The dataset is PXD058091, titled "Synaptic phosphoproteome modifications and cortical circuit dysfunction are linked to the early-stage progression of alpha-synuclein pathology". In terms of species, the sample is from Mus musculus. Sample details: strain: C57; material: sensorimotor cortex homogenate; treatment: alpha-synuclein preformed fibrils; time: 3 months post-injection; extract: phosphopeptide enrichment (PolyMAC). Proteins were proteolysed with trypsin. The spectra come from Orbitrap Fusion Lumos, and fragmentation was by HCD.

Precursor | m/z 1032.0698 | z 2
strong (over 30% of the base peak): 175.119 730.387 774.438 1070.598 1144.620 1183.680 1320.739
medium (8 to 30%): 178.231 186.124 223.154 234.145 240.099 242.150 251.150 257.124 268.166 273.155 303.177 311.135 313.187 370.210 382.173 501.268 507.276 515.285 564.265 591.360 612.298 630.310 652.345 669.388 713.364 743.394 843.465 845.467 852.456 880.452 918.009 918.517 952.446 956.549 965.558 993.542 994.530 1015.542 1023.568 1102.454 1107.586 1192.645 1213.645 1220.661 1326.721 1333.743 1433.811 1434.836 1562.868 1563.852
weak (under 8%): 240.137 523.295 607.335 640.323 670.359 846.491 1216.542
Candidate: LDSGKELHINLIPSKQDR, confident
Modifications: none
Elemental formula: C89H151N27O29
Precursor mass error: +3.8 ppm
Cleavages seen: 10 of 17
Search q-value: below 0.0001
Protein's organism: Mus musculus
Peak annotations:
175.119: y1
730.387: y6
843.465: y7
956.549: y8
1070.598: y9
1183.680: y10
1320.739: y11
1433.811: y12
1562.868: y13
918.009: y16^2
501.268: b5
630.310: b6
743.394: b7
880.452: b8
993.542: b9
1107.586: b10
1220.661: b11
1333.743: b12
713.364: y6-NH3
612.298: b6-H2O
852.456: a8
186.124: int(GK)
223.154: int(LH-CO)
251.150: int(LH)
273.155: int(SGK)
313.187: int(PSK)